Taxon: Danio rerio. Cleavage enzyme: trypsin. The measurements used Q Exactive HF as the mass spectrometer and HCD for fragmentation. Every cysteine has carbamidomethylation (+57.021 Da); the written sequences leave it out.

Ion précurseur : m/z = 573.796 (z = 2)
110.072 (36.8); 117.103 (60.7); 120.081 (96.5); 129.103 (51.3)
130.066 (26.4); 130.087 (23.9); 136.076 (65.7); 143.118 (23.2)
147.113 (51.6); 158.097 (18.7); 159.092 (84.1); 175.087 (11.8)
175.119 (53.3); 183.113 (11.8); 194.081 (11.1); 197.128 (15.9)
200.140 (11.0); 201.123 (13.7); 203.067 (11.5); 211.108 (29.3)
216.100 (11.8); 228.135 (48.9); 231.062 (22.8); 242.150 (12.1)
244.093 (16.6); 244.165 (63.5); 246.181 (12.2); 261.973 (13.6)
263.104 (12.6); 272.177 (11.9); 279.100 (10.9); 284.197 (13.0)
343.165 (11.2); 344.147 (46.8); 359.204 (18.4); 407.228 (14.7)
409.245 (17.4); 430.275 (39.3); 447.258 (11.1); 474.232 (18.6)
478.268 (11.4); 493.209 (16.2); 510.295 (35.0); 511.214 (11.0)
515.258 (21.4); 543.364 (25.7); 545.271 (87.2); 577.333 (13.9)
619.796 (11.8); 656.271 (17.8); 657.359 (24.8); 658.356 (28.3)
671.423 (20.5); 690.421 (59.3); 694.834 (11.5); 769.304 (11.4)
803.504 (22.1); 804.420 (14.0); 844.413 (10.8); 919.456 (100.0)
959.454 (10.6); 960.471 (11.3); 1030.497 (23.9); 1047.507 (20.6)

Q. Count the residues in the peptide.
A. 9 amino acid residues.

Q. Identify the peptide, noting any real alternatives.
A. {"VQDFFTYVK": "confident, 99%"}

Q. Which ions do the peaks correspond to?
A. F immonium (120.081), y1-H2O+ (129.103), y1-NH3+ (130.087), Y immonium (136.076), y1+ (147.113), a2+ (200.140), b2-NH3+ (211.108), b2+ (228.135), y2+ (246.181), b3+ (343.165), y3+ (409.245), y4+ (510.295), y8-H2O++ (515.258), y5+ (657.359), y6+ (804.420), y7+ (919.456), y8-NH3+ (1030.497), y8+ (1047.507)

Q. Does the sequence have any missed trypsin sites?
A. None.

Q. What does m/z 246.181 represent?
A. m/z: 246.181 | Ion: y2+ | Description: the last 2 residues (VK), charge 1+

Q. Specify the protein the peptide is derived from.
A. Y+L amino acid transporter 1 isoform X1 (slc7a7, A0AC58G0C8), residues 182 to 190.

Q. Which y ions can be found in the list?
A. y1, y2, y3, y4, y5, y6, y7 and y8.